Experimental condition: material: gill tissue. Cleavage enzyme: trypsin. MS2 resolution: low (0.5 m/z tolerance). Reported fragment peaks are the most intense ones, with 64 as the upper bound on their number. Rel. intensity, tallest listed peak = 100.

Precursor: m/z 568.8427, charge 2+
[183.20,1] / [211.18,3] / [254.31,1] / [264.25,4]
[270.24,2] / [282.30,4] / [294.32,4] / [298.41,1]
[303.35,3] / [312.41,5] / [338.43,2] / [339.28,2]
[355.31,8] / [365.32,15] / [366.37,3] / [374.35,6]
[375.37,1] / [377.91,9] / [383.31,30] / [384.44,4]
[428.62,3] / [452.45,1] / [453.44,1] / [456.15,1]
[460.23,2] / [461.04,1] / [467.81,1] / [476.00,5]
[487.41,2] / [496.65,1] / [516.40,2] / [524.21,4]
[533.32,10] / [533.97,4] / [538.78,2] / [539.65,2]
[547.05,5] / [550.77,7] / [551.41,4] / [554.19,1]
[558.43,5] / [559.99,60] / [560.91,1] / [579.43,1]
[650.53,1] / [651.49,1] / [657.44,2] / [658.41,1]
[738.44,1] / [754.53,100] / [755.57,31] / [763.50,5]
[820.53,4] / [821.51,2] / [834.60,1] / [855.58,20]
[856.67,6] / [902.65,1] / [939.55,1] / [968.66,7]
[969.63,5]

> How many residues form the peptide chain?
It contains 12 residues.

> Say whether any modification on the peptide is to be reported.
No.

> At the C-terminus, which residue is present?
That is arginine (R).

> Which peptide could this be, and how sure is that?
APLTPVAIAAGR
ID confidence: almost certain
Runners-up: none

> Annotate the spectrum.
b3-H2O (264.25), b3 (282.30), y3 (303.35), a4 (355.31), b4-H2O (365.32), b4-H2O 13C (366.37), y4 (374.35), y4 13C (375.37), y8++ (377.91), b4 (383.31), b4 13C (384.44), y5 (487.41), y11++ (533.32), a6 (551.41), y6 (558.43), precursor-H2O++ (559.99), b6 (579.43), y7 (657.44), y7 13C (658.41), y8 (754.53), y8 13C (755.57), b8 (763.50), b9 (834.60), y9 (855.58), y9 13C (856.67), y10 (968.66), y10 13C (969.63)

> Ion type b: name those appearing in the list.
b3, b4, b6, b8 and b9.

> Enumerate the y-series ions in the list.
y3, y4, y5, y6, y7, y8, y9, y10 and y11.

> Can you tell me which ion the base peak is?
m/z 754.53 is due to y8, that is, the last 8 residues (PVAIAAGR), charge 1+.